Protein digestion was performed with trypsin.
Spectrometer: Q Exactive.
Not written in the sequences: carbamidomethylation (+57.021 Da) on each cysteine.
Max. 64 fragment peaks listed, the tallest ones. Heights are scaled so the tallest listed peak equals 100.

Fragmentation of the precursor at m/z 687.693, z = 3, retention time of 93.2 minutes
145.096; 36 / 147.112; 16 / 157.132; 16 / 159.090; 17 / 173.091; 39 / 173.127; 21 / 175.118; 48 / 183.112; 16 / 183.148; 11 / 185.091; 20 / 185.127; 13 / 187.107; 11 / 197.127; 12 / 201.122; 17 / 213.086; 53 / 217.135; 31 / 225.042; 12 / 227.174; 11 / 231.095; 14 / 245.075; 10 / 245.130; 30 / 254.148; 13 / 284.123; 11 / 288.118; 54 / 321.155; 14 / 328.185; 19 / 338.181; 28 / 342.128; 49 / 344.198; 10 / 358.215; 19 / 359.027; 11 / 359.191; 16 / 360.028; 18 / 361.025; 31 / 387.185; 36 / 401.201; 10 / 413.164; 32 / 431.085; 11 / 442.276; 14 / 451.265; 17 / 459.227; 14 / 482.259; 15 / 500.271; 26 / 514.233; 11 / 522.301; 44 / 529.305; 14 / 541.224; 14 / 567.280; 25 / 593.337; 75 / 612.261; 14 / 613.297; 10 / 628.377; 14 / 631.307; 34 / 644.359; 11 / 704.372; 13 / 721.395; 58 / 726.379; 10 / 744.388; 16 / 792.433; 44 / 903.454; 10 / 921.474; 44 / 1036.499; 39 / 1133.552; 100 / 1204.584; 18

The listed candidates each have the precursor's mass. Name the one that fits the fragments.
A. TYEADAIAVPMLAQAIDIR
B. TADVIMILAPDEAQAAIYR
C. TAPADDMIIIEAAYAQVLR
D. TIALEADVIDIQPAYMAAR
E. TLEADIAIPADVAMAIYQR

Choice B, TADVIMILAPDEAQAAIYR.

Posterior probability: 99%
Ion assignments:
y(1) 175.118
y(2) 338.181
y(3) 451.265
y(4) 522.301
y(5) 593.337
y(6) 721.395
y(7) 792.433
y(8) 921.474
y(9) 1036.499
y(10) 1133.552
y(10)²⁺ 567.280
y(11) 1204.584
b(2) 173.091
b(3) 288.118
b(4) 387.185
b(5) 500.271
b(6) 631.307
b(7) 744.388
y(2)-NH3 321.155
y(6)-NH3 704.372
b(5)-H2O 482.259
b(6)-H2O 613.297
b(7)-H2O 726.379
a(2) 145.096
a(4) 359.191
int. LA-CO 157.132
int. PD-CO 185.091
int. LA 185.127
int. PD 213.086
int. IM-CO 217.135
int. IL 227.174
int. DE 245.075
int. IM 245.130
int. APD 284.123
int. DVI 328.185
int. PDE 342.128
int. VIM 344.198
int. IMI 358.215
int. APDE 413.164
int. DVIM 459.227
int. PDEAQ 541.224
int. PDEAQA 612.261